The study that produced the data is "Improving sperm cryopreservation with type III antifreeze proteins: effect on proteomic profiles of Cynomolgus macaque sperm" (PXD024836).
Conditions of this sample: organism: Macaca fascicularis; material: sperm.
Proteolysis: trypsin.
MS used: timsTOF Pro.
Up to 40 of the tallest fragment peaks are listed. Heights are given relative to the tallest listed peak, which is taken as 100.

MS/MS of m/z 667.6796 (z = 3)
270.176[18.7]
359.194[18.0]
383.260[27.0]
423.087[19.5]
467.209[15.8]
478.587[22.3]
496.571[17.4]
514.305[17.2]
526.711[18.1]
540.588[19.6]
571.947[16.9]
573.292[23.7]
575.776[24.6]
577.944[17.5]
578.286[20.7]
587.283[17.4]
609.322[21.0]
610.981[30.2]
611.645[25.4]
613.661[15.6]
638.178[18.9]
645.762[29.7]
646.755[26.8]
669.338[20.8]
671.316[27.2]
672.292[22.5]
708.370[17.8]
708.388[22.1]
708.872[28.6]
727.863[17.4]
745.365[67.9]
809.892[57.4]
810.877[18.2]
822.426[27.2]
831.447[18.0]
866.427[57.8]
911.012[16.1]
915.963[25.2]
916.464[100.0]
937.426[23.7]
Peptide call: AVVLMSHLGRPD(-18.01)GVPMPDK (confidence 30%) / something else (confidence 70%)
Precursor neutral mass: 2000.017 Da
Peaks accounted for: 359.194 [y3] | 587.283 [y5] | 937.426 [y9] | 575.776 [y11 2+] | 809.892 [y15 2+] | 866.427 [y16 2+] | 915.963 [y17 2+] | 610.981 [y17 3+] | 270.176 [b3] | 383.260 [b4] | 514.305 [b5] | 669.338 [y6-NH3]